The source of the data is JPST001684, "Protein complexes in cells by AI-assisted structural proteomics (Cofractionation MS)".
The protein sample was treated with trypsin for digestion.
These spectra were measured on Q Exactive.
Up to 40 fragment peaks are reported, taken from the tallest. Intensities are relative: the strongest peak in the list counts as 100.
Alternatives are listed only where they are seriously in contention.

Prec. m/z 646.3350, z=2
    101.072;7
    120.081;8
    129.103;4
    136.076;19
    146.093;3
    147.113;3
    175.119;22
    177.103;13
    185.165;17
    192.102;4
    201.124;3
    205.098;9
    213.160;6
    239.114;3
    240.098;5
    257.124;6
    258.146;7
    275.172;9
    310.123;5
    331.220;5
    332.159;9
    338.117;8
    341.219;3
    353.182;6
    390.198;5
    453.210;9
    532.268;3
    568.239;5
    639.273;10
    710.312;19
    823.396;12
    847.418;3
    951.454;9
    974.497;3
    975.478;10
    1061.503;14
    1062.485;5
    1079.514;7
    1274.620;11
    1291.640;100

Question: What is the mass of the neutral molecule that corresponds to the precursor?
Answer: Multiplying (m/z − 1.00728) by 2 gives a neutral mass of 1290.655 Da.

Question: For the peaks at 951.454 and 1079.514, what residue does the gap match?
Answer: The distance between the peaks is 128.060, which fits the residue mass of glutamine (Q), 128.059.

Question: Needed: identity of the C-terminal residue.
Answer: Arginine, written R.

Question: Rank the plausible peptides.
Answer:
1. LVQQLAADYDR (firm, 99%)

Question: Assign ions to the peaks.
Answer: [(101.072, "imm. Q"), (136.076, "imm. Y"), (175.119, "y1"), (185.165, "a2"), (213.160, "b2"), (341.219, "b3"), (453.210, "y3"), (568.239, "y4"), (639.273, "y5"), (710.312, "y6"), (823.396, "y7"), (951.454, "y8"), (1061.503, "y9-H2O"), (1062.485, "y9-NH3"), (1079.514, "y9")]

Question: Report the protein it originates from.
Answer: Uncharacterized protein YqxJ (yqxJ, P24809), residues 24 to 34.

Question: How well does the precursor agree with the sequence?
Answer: The error is -1.1 ppm relative to the theoretical m/z of 646.3357.

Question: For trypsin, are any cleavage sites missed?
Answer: It has none.

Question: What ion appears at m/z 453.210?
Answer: m/z 453.210 is y3: the last 3 residues (YDR), charge 1+.